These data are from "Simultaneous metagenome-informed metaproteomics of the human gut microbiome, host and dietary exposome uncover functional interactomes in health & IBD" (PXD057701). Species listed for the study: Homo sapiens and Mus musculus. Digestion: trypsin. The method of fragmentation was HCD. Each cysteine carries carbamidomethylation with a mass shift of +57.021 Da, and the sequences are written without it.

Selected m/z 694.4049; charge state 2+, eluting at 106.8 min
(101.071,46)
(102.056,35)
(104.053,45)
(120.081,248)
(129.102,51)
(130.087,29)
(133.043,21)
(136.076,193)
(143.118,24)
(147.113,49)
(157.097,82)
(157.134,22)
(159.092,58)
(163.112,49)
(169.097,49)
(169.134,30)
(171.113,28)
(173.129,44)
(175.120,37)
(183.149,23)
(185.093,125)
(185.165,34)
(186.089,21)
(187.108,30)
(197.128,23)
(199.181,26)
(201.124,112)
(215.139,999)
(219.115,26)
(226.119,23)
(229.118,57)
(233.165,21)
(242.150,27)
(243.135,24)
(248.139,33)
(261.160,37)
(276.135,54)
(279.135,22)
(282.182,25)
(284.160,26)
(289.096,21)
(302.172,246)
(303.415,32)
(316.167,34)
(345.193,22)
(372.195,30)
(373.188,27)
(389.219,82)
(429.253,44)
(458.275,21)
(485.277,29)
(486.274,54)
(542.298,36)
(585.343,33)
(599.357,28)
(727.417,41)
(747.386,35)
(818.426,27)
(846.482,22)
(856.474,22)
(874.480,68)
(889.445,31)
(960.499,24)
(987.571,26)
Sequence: QFLLGPAFLVSPV
Match confidence: secure
Modifications: none; Molecular formula: C69H106N14O16; Error: +3.0 ppm; Share of listed intensity explained: 65%; Backbone bonds with an ion: 7 of 12; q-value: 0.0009; Measured neutral mass: 1386.795 Da; Peptide ends: one end was not made by the enzyme; Stretches of unproven order: Q1-F2, L4-A7, P12-V13
Fragment ions: 215.14 (y2); 302.17 (y3); 276.14 (b2); 389.22 (b3); 727.42 (b7); 874.48 (b8); 987.57 (b9); 197.13 (y2-H2O); 284.16 (y3-H2O); 372.20 (b3-NH3); 485.28 (b4-NH3); 542.30 (b5-NH3); 856.47 (b8-H2O); 101.07 (a1); 248.14 (a2); 143.12 (int(LG-CO)); 157.10 (int(SP-CO)); 169.10 (int(PA)); 171.11 (int(LG)); 185.09 (int(SP)); 187.11 (int(VS)); 219.12 (int(AF)); 226.12 (int(GPA)); 233.17 (int(FL-CO)); 261.16 (int(FL)); 316.17 (int(PAF)); 373.19 (int(GPAF)); 429.25 (int(PAFL)); 120.08 (imm(F))